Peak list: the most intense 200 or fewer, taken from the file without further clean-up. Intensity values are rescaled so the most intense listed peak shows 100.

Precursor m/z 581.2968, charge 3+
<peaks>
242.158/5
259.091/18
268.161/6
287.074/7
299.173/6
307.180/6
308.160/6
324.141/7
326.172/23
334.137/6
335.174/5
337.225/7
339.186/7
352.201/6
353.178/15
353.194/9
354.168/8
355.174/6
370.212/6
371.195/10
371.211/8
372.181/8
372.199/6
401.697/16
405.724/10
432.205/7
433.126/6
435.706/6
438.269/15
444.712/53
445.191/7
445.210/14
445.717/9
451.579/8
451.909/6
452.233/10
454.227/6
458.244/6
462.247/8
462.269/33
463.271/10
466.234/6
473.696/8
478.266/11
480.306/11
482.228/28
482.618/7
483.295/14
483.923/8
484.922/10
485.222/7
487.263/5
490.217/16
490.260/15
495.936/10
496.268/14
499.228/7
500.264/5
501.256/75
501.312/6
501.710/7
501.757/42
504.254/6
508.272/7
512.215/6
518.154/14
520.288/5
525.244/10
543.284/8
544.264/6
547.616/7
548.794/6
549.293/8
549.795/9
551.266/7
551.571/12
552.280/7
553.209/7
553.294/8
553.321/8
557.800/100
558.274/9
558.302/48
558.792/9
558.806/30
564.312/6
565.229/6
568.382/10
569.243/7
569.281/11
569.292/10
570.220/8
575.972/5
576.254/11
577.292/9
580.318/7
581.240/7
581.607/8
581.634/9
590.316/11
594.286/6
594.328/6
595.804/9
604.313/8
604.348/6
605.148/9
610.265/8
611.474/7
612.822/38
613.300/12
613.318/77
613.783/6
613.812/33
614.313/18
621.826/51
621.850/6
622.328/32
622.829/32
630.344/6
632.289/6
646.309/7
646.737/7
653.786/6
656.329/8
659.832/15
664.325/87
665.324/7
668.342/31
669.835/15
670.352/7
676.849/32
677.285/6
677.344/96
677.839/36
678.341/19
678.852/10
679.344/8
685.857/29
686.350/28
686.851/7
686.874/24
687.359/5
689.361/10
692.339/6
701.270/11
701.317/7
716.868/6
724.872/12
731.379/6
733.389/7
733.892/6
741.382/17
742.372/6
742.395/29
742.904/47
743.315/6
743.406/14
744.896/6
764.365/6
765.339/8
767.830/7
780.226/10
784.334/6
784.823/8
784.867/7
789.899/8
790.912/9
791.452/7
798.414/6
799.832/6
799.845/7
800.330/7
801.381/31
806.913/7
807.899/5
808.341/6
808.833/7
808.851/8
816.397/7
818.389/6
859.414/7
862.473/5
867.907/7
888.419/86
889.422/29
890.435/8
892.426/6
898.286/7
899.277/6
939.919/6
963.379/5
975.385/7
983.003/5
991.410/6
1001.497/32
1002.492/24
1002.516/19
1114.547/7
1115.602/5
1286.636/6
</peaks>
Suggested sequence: EELQQLLSHSDISSR, probability 99%
Modified residues: none | Elemental formula: C72H120N22O28 | Theoretical neutral mass: 1740.8642 Da | Precursor mass error: +2.5 ppm | Explained intensity: 50% | Cleavages seen: 11 of 14 | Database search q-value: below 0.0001 | Observed mass: 1740.869 Da | Residues whose order the peaks leave open: I12-R15
What each peak is:
557.800  y10++
677.344  y12-NH3++
664.325  y6+
888.419  y8+
613.318  y11-NH3++
501.256  y9++
444.712  y8++
621.826  y11++
558.302  y10++ M+1
742.904  y13++ M+1
501.757  y9++ M+1
612.822  y11-H2O++
462.269  y4+
622.829  y11++ M+2
676.849  y12-H2O++
1001.497  y9+
622.328  y11++ M+1
801.381  y7+
558.806  y10++ M+2
685.857  y12++
889.422  y8+ M+1
742.395  y13++
482.228  b4-H2O+
1002.492  y9+ M+1
259.091  b2+
741.382  b6+
445.210  y8++ M+1
743.406  y13++ M+2
483.295  int LQQL
371.195  int ELQ
463.271  y4+ M+1
577.292  y5+
549.795  y10-NH3++ M+1
372.181  b3+
354.168  b3-H2O+
549.293  y10-NH3++
733.389  y13-H2O++
646.309  y6-H2O+
806.913  y14++
665.324  y6+ M+1
733.892  y13-H2O++ M+1
798.414  y14-NH3++
370.212  int LQQ
632.289  b11-NH3++
435.706  y8-H2O++
548.794  y10-H2O++

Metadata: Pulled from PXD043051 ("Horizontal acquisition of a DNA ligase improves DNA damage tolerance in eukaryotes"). The sample was prepared from Adineta vaga. The sample: material: whole animal soluble protein extract. The proteins underwent trypsin digestion. Data were collected on timsTOF Pro.